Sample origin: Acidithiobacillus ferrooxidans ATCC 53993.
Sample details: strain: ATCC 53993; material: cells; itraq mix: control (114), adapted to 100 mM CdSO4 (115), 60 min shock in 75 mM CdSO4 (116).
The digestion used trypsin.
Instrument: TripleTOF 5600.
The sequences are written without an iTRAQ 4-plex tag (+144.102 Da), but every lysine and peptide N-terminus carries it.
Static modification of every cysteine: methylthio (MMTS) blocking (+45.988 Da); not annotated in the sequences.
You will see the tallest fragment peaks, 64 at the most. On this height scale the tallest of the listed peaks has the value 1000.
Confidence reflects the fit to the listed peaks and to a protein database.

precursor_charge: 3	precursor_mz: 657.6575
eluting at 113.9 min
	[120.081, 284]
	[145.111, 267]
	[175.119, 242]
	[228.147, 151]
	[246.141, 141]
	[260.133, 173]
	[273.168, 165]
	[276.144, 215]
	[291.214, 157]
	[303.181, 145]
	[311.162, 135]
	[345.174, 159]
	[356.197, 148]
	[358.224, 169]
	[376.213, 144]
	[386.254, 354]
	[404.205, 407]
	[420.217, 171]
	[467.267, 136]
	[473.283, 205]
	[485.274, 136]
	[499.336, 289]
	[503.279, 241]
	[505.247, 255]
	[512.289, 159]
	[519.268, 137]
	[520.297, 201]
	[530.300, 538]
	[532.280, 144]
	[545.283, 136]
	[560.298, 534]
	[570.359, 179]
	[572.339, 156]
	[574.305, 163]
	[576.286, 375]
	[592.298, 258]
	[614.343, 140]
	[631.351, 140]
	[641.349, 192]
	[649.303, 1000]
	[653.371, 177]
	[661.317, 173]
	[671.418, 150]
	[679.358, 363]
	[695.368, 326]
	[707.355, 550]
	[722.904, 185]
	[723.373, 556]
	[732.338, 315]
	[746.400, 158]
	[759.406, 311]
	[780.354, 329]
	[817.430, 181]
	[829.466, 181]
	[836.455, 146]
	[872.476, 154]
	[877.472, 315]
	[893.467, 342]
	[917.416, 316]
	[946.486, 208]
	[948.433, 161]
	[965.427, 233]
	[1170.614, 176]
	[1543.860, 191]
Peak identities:
649.30 y7
723.37 b5
576.29 b4
893.47 b7
780.35 y8
695.37 a5
120.08 Imm-F
145.11 whole tag
592.30 y6
505.25 y5
175.12 y1
965.43 y10
829.47 b7-CH4SO
228.15 y2-H2O
836.46 b6
519.27 b3
Peptide matches:
1. M(+15.99)QVGFIGLGQMGSGMAAR, probable
2. MQVGFIGLGQM(+15.99)GSGMAAR, outside chance
Mods: oxidation on M1; Explained intensity: 33%; From protein: NAD(P)-dependent oxidoreductase (DN052_07925, A0A2W1KPB3); Residues: 1-18; Measured neutral mass: 1969.951 Da; Order not shown by the fragments: M1-V3, G9-Q10, G14-A17